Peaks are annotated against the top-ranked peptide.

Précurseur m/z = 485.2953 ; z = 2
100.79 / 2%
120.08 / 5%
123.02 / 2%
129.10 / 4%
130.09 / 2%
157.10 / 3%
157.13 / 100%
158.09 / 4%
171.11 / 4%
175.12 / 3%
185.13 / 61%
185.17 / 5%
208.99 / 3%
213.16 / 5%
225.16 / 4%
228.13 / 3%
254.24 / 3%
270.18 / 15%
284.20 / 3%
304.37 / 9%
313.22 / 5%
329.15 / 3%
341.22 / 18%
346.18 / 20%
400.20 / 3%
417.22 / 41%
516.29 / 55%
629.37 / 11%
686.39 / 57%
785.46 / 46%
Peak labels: 129.10 (internal VG-28), 157.10 (internal VG), 157.13 (a2), 158.09 (y1-17), 171.11 (internal GI), 175.12 (y1), 185.13 (b2), 185.17 (internal IV-28), 213.16 (internal IV), 228.13 (internal VAG), 270.18 (internal IVG), 284.20 (b3), 313.22 (a4), 329.15 (y4-17), 341.22 (b4), 346.18 (y4), 400.20 (y5-17), 417.22 (y5), 516.29 (y6), 629.37 (y7), 686.39 (y8), 785.46 (y9)
Suggested sequence: AIVGIVAGGGR 99%
Elemental formula: C42H76N14O12; Calculated monoisotopic mass: 968.5767 Da; Error: -0.7 ppm; Order not fixed by the main ion series: A1-I2

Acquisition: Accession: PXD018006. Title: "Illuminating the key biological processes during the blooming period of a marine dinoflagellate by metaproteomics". The sample comes from Prorocentrum donghaiense. Peptides were generated by digestion with trypsin. Run on Q Exactive HF, fragmented with HCD.